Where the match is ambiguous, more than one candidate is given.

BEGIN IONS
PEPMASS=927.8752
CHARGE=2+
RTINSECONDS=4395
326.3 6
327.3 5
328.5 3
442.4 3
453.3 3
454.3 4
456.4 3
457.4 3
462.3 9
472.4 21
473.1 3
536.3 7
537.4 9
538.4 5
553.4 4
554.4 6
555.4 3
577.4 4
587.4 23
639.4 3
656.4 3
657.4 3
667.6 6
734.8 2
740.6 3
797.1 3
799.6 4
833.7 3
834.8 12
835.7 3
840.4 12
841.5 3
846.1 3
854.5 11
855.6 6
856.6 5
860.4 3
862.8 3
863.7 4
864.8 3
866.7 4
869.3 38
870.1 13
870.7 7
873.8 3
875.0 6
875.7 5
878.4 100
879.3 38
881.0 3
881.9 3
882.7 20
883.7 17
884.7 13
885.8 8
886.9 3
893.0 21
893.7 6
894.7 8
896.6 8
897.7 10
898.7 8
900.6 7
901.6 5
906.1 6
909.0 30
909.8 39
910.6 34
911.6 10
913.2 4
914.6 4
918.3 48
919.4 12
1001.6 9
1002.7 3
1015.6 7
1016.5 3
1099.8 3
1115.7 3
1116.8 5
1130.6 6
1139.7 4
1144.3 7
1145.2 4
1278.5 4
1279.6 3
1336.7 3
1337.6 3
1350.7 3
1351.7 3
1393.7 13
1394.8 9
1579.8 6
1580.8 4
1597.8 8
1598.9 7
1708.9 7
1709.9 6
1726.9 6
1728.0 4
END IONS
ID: KESC[+57.0215]GYDTC[+71.0371]YDWEK [0.40] or other [0.60]
Peak annotations: y3 at 462.3, y4 at 577.4, y5 at 740.6, y6 at 914.6, y7 at 1015.6, y8 at 1130.6, y10 at 1350.7, y12 at 1597.8, b7 at 840.4, b9 at 1115.7, b10 at 1278.5, b11 at 1393.7, b7 M+1 at 841.5, y7 M+1 at 1016.5, b10 M+1 at 1279.6, b11 M+1 at 1394.8, y12 M+1 at 1598.9

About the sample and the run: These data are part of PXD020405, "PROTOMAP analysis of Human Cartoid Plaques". Organism of origin: Homo sapiens. Conditions of this sample: material: carotid atherosclerotic plaque tissue; clinical group: carotid atherosclerosis; method: SDS-PAGE in-gel tryptic digest, label-free LC-MS/MS; fraction: gel band 4. For digestion, trypsin was used. The experiment used CID for fragmentation. The fragment scans are low resolution (about ±0.5 m/z).